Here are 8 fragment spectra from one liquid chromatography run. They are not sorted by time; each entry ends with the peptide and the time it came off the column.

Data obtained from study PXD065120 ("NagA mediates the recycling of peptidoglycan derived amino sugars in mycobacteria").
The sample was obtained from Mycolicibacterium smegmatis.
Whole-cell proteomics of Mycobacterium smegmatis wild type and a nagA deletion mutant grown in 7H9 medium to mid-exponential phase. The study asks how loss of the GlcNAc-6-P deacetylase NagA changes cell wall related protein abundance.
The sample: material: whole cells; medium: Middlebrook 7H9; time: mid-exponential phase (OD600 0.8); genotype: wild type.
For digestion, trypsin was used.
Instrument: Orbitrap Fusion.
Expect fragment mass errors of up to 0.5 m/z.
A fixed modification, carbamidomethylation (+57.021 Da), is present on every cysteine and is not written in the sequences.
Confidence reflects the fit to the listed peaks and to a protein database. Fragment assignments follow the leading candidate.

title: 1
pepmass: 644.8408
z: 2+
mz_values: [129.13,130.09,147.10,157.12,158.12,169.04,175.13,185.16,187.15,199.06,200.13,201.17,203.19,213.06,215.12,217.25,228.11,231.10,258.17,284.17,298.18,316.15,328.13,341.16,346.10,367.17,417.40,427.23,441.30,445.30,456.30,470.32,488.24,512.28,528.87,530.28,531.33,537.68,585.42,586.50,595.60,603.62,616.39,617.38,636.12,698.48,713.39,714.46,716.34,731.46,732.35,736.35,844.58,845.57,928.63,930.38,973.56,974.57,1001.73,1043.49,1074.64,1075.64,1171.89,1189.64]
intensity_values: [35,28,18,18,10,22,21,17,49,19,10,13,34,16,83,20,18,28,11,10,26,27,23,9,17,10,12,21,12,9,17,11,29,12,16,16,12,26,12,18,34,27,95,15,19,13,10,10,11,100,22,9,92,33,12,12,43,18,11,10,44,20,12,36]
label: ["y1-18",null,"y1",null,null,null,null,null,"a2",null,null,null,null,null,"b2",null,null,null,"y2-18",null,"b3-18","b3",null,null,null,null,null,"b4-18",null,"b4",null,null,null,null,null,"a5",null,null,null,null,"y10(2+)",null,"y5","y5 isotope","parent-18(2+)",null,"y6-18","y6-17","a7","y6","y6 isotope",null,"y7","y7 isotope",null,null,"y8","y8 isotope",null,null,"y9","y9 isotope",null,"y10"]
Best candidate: VDTEIDARLEK
Confidence: very strong, 99%
Other possibilities: none
Retention time: 31.6 min

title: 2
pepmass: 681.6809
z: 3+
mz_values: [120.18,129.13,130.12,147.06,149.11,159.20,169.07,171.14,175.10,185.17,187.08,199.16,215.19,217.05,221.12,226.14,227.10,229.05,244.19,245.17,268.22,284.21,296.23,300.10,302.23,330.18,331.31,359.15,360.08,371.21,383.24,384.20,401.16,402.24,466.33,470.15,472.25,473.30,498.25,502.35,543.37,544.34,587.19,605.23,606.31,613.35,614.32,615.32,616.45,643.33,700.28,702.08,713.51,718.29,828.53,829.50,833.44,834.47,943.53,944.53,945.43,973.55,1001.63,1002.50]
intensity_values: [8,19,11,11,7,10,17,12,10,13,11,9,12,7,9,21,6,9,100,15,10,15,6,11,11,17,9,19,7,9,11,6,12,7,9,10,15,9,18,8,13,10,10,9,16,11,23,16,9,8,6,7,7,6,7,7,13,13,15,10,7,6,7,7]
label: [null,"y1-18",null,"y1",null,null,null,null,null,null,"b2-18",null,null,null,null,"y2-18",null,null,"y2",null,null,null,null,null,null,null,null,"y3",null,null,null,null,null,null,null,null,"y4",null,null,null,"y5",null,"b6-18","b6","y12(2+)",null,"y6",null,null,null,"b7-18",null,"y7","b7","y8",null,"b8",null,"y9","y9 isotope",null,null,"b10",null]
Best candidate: FGATEVLDPAVDDVAALDPK
Confidence: very strong, 99%
Other possibilities: none
Retention time: 98.4 min

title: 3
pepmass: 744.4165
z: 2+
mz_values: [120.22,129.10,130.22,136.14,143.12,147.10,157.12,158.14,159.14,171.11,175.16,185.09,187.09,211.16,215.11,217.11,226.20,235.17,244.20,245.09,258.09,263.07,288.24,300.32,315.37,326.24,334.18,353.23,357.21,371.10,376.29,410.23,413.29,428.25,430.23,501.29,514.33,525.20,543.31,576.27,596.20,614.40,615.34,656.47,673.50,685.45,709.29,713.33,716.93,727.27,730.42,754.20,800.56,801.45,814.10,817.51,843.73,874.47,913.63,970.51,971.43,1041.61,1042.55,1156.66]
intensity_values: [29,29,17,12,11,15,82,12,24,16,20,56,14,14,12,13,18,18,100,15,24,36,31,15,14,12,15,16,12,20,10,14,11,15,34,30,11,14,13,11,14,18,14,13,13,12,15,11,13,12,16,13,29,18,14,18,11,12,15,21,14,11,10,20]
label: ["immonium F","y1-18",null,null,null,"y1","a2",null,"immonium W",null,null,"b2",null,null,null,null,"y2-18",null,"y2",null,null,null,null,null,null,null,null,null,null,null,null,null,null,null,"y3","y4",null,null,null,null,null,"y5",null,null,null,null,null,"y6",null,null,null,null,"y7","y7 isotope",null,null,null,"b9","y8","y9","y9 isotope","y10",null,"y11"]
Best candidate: ALFDAGLSVIAWPK
Confidence: very strong, 99%
Other possibilities: none
Retention time: 105.4 min

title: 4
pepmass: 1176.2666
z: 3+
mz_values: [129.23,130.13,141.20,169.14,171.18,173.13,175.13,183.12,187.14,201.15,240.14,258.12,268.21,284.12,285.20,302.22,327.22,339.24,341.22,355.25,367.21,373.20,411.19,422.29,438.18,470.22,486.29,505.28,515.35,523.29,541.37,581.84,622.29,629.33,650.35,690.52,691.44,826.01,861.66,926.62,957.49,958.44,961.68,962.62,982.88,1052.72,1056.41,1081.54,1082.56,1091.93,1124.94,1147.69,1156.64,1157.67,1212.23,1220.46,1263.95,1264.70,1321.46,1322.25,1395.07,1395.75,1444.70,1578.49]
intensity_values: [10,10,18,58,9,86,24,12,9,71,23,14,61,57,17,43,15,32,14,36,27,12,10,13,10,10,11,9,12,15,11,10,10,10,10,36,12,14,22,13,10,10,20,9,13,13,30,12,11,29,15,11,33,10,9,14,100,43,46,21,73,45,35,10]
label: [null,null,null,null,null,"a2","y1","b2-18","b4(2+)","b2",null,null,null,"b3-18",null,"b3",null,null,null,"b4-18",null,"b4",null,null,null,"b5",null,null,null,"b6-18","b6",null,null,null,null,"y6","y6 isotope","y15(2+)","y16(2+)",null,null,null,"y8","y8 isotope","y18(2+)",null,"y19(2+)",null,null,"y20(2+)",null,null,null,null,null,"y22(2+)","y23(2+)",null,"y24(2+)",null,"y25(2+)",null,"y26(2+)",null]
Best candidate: TVTAPAVVFDSQEAFLEAFGAGELDRDFVGVLR
Confidence: very strong, 99%
Other possibilities: none
Retention time: 108.9 min

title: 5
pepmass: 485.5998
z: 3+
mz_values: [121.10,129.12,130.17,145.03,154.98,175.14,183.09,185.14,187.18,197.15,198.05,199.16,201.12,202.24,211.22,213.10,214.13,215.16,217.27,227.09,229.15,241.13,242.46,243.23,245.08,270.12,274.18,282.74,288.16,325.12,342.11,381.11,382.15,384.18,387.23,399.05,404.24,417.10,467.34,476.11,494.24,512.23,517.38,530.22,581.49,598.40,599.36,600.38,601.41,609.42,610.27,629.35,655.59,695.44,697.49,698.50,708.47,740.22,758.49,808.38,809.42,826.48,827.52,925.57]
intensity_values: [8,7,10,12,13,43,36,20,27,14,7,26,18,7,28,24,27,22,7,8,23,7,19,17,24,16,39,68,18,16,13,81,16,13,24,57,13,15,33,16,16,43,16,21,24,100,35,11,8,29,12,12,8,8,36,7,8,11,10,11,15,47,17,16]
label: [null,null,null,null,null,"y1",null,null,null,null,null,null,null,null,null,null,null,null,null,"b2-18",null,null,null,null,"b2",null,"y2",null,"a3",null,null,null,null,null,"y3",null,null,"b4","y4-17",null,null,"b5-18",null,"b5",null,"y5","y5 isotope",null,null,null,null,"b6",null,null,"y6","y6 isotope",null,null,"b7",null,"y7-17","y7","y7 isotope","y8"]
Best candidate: EDATLVEVNPLVR
Confidence: very strong, 99%
Other possibilities: none
Retention time: 75.1 min

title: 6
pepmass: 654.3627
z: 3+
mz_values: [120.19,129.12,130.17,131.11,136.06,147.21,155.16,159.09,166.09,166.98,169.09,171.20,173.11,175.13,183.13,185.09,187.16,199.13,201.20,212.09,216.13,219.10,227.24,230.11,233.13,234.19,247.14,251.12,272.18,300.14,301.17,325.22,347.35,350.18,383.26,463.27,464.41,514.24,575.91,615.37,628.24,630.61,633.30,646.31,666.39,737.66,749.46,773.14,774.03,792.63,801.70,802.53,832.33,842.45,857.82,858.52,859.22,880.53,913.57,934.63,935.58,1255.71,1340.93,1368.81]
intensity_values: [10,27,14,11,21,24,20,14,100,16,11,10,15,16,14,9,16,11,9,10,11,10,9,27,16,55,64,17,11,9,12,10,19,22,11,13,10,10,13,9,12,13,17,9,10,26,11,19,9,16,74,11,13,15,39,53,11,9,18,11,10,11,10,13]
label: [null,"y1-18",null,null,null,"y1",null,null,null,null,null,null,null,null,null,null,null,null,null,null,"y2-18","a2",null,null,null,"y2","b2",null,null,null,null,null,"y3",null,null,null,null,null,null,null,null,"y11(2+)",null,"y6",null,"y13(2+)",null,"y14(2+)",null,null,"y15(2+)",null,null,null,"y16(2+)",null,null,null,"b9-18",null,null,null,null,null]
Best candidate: VM[+15.9949]LGATITQLRDEGLLSK
Confidence: very strong, 99%
Other possibilities: none
Retention time: 74.1 min

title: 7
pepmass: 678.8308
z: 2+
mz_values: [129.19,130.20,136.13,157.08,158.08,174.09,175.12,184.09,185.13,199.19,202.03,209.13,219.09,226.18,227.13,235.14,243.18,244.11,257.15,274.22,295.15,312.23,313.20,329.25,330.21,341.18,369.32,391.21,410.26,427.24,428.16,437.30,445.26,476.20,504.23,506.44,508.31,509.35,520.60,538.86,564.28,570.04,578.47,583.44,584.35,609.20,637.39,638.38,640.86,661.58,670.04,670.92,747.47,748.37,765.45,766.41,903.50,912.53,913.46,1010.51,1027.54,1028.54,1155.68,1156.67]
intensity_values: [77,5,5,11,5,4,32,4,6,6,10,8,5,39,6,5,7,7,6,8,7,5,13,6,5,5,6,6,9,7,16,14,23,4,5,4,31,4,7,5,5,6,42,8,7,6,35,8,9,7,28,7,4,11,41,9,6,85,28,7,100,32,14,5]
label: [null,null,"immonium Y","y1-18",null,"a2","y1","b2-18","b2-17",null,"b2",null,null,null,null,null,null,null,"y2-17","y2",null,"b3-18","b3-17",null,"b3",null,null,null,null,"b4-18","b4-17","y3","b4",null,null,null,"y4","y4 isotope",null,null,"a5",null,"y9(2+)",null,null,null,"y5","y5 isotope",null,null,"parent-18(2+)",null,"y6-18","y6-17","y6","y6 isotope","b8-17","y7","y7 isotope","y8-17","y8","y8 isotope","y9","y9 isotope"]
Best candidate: SNKDFQEAYVR
Confidence: very strong, 99%
Other possibilities: none
Retention time: 27.9 min

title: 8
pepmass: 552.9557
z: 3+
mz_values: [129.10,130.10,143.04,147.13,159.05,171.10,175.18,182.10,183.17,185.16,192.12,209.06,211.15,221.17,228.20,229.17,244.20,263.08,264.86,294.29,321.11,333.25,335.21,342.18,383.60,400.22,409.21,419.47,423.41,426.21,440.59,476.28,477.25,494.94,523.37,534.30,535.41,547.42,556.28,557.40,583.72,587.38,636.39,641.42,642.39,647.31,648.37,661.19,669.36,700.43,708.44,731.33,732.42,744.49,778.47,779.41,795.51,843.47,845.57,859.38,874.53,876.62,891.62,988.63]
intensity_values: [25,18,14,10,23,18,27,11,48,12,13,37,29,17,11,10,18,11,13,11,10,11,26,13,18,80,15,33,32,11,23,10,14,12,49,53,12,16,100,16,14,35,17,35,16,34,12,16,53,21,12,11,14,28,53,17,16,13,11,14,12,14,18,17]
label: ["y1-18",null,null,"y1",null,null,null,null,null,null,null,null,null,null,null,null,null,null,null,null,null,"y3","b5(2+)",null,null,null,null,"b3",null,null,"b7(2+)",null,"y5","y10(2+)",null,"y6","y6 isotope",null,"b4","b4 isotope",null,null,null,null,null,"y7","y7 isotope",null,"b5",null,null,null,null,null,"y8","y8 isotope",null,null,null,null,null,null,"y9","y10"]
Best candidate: FRDHIPLMIGGSGEK
Confidence: very strong, 99%
Other possibilities: none
Retention time: 42.7 min